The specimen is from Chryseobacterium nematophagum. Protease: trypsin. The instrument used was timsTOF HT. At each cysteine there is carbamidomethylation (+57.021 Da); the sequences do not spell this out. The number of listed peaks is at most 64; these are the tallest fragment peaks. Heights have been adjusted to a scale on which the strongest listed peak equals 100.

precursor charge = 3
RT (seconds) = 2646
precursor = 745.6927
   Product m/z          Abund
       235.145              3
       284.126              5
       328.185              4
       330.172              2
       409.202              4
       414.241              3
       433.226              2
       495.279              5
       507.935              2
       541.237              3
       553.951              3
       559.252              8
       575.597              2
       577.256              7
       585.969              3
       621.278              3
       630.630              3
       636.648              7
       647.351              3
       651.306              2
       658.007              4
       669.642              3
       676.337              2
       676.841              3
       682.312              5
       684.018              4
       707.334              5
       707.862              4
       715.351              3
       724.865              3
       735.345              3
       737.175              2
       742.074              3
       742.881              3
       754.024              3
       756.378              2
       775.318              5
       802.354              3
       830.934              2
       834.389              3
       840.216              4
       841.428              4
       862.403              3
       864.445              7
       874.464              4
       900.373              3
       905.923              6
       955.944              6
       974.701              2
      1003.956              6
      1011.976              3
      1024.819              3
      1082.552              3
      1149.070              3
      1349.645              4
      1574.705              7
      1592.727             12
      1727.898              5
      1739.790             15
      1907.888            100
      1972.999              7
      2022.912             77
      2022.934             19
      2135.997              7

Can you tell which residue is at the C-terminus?
Lysine (K).

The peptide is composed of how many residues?
Residue count: 19.

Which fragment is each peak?
y4 577.256
y6 834.389
y11 1349.645
y13 1592.727
y14 1739.790
y15(2+) 905.923
y16 1907.888
y17 2022.912
y17(2+) 1011.976
y18 2135.997
b3 328.185
y4-18 559.252
y13-18 1574.705
b14-18(2+) 756.378
int DPA 284.126

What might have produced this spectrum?
VIDPAFQDTPMSVKEWEDK, probability 99%